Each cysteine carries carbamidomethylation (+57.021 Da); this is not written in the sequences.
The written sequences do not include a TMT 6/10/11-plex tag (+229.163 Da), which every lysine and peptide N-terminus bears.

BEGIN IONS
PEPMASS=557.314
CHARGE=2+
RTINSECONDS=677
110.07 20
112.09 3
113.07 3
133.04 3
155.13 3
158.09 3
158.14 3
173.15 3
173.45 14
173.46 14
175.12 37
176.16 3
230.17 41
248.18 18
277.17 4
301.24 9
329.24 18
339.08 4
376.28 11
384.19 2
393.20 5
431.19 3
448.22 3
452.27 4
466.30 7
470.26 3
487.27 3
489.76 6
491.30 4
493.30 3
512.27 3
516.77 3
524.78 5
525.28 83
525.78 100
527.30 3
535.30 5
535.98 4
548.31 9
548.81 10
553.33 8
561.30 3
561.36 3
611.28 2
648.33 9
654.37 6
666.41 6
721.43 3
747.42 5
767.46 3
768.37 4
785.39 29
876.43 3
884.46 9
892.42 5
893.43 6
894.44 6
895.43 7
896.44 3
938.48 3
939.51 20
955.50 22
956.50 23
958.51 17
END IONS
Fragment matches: [(175.12, "y1 +R"), (448.22, "y4 +TGD"), (561.30, "y5 +I"), (648.33, "y6 +S"), (785.39, "y7 +H"), (393.20, "y7^2+"), (329.24, "b1 +V"), (466.30, "b2 +H"), (553.33, "b3 +S"), (666.41, "b4 +I"), (767.46, "b5 +T"), (939.51, "b7 +GD"), (470.26, "b7^2+"), (158.09, "y1-NH3"), (431.19, "y4-NH3"), (768.37, "y7-NH3"), (384.19, "y7-H2O^2+"), (301.24, "a1"), (548.31, "parent-H2O^2+"), (110.07, "Imm-H"), (112.09, "Imm-R-NH3"), (230.17, "cleaved tag")]
Proposed peptide: VHSITGDR - 99%
Mods: only the fixed ones
Elemental formula: C44[13C]4H81N14[15N]O15
Calculated monoisotopic mass: 1112.6141 Da
Backbone bonds with an ion: 6 of 7
Protein: Angiopoietin-related protein 4 (ANGPTL4, Q9BY76)
Protein positions: 262-269
Taxon: Homo sapiens
Observed mass: 1112.613 Da
Residues the ladder does not order: G6-D7

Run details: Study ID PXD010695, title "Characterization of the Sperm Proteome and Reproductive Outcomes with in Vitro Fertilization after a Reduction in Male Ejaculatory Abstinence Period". The specimen is from Homo sapiens. Experimental condition: material: sperm from semen; clinical group: normal. Digestion: trypsin. The measurements used Orbitrap Fusion as the mass spectrometer and HCD for fragmentation.